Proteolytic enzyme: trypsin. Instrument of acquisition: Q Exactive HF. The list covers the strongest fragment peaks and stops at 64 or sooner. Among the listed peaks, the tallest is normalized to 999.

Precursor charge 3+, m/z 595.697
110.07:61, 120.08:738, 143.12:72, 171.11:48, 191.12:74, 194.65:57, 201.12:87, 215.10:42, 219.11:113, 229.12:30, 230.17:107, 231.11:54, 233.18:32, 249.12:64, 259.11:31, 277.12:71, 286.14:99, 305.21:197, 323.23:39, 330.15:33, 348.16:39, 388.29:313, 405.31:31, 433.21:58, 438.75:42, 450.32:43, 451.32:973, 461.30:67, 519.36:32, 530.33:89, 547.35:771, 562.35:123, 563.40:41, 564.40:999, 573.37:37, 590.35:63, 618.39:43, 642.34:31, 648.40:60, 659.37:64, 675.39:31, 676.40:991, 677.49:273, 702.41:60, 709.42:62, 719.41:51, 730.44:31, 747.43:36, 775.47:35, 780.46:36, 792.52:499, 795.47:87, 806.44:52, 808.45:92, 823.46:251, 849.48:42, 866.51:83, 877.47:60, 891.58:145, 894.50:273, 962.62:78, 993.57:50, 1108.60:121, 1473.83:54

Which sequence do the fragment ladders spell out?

The precursor is at m/z 595.697, its charge is 3+, and its neutral mass is 1784.069 Da.

Take water plus a proton (19.018) as the start and read the y series from the C-terminus:
y1 451.32: +432.30 = K(+304.21)
y2 564.40: +113.08 = L/I
y3 677.49: +113.09 = L/I
y4 792.52: +115.03 = D
y5 891.58: +99.06 = V
y6 962.62: +71.04 = A
Remaining mass between the last y ion and MH+: 822.46 = an unread stretch

b series, reading in from the N-terminus, initial value a proton (1.007):
b2 547.35: +546.34 = possibly K(+304.21) + N (order not shown)
b3 676.40: +129.05 = E
b4 823.46: +147.06 = F
b5 894.50: +71.04 = A
b6 993.57: +99.07 = V
b7 1108.60: +115.03 = D
Subtract the last b ion from the whole peptide (MH+, less water): 658.47 = an unread stretch

That gives [546.34 Da]EFAVDLLK(tmtpro); these steps do not settle the rest. Any L could be I.

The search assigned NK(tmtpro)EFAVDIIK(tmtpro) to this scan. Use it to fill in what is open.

546.34 Da is NK(tmtpro), whose residues add up to 546.345.
Calculated mass 1784.069 Da; observed 1784.069 Da.

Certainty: 99%
Marked peaks: 451.32 (y1), 564.40 (y2), 677.49 (y3), 792.52 (y4), 891.58 (y5), 962.62 (y6), 547.35 (b2), 676.40 (b3), 823.46 (b4), 894.50 (b5), 993.57 (b6), 1108.60 (b7), 530.33 (b2-NH3), 659.37 (b3-NH3), 806.44 (b4-NH3), 877.47 (b5-NH3), 438.75 (b5-H2O²⁺), 519.36 (a2), 648.40 (a3), 795.47 (a4), 866.51 (a5), 143.12 (internal-AV-CO), 171.11 (internal-AV), 191.12 (internal-FA-CO), 201.12 (internal-DI-CO), 215.10 (internal-VD), 219.11 (internal-FA), 229.12 (internal-DI), 249.12 (internal-EF-CO), 259.11 (internal-EF-H2O), 277.12 (internal-EF), 286.14 (internal-AVD), 330.15 (internal-EFA-H2O), 348.16 (internal-EFA), 433.21 (internal-FAVD), 562.35 (internal-K(tmtpro)E), 709.42 (internal-K(tmtpro)EF), 780.46 (internal-K(tmtpro)EFA), 120.08 (imm(F)), 305.21 (tag ion)